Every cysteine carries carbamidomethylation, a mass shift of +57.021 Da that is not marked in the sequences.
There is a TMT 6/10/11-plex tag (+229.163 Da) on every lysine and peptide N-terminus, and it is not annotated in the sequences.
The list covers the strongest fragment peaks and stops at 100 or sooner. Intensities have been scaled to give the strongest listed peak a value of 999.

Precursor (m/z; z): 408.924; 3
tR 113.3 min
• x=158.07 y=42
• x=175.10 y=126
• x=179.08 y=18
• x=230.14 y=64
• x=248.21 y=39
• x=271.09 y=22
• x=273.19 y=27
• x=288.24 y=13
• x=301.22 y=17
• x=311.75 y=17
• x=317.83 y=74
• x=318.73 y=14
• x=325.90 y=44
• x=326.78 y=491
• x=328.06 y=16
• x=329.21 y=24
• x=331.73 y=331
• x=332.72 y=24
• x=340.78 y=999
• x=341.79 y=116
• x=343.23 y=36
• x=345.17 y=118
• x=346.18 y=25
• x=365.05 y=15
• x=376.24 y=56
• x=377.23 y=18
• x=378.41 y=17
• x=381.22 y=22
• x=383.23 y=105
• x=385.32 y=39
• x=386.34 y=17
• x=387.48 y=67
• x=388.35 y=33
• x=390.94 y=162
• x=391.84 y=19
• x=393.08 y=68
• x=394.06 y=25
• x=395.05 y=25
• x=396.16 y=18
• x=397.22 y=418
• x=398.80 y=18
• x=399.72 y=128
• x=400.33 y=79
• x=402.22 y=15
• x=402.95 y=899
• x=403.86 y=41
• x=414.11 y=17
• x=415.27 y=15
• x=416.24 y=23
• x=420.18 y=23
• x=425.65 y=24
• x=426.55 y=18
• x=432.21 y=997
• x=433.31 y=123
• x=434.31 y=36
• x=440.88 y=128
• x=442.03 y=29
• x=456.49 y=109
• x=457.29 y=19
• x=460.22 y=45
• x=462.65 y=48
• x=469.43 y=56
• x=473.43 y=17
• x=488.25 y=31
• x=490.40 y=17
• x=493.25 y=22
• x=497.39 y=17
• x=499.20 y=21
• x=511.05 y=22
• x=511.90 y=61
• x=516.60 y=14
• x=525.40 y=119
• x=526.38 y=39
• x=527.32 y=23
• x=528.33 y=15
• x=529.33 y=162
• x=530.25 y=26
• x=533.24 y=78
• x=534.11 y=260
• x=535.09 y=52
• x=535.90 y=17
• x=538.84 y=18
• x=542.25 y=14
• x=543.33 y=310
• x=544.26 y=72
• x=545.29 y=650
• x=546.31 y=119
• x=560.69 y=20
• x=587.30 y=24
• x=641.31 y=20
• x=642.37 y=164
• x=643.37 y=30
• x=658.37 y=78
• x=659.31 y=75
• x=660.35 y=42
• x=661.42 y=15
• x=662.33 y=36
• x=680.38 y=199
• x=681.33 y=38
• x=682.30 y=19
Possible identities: {"LISHLSGIR": "firm"}
PTMs: only the fixed ones; Formula: C52[13C]4H98N15[15N]O14; Calculated monoisotopic mass: 1223.7553 Da; Intensity explained: 59%; Backbone bonds with an ion: 6 of 8; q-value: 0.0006; Protein's organism: Rattus norvegicus; Measured neutral mass: 1223.750 Da
Peak annotations:
- y1+, 175.10
- b4-H2O++, 331.73
- b4++, 340.78
- b1+, 343.23
- y3+, 345.17
- b5++, 397.22
- p-H2O+++, 402.95
- y4+, 432.21
- y4+ iso1, 433.31
- b6++, 440.88
- b3-H2O+, 525.40
- b3-H2O+ iso1, 526.38
- b3+, 543.33
- b3+ iso1, 544.26
- y5+, 545.29
- y5+ iso1, 546.31
- b4+, 680.38
- b4+ iso1, 681.33

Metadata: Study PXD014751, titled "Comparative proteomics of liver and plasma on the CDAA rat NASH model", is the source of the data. Taxon: Rattus norvegicus. Experimental condition: strain: Han Wistar (RjHan:WI); time: 12 weeks on diet; diet: CDAA and CSAA animals mixed in one TMT plex. Cleaved with trypsin. Precursors were fragmented using CID; instrument: Orbitrap Fusion Lumos. Expect fragment mass errors of up to 0.5 m/z.